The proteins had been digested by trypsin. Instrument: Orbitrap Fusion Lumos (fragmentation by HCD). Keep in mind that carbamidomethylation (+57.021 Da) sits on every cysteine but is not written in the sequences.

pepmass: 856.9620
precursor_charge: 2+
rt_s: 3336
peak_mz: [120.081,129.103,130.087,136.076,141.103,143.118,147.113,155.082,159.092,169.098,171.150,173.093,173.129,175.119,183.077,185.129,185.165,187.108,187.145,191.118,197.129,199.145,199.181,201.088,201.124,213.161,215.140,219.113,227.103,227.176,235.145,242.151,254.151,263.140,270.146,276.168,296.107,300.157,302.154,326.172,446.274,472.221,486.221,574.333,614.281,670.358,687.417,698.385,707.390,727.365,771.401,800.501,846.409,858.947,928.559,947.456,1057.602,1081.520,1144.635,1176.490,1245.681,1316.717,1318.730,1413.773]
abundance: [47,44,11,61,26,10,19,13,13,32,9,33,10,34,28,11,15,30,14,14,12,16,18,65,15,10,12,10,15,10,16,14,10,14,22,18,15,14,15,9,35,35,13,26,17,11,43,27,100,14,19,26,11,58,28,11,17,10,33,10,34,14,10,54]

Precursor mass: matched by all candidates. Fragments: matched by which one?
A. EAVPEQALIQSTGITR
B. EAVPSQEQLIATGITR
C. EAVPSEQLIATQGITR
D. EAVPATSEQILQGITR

It's D: EAVPATSEQILQGITR. b and y ions that find a matching peak: 8 for A, 8 for B, 9 for C and 15 for D.

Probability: 0.99
Fragment annotation: {"internal-PA-CO": 141.103, "internal-PA": 169.098, "a2+": 173.093, "y1+": 175.119, "b2-H2O+": 183.077, "internal-IT-CO": 187.145, "internal-VP": 197.129, "internal-IL-CO": 199.181, "b2+": 201.088, "internal-IT": 215.140, "internal-IL": 227.176, "internal-QI": 242.151, "internal-PAT": 270.146, "y2+": 276.168, "b3+": 300.157, "y4+": 446.274, "internal-PATSE": 486.221, "y5+": 574.333, "internal-PATSEQ": 614.281, "y6+": 687.417, "y13-H2O++": 698.385, "y13++": 707.390, "y7+": 800.501, "y8+": 928.559, "y9+": 1057.602, "y10+": 1144.635, "y11+": 1245.681, "y12+": 1316.717, "y13+": 1413.773}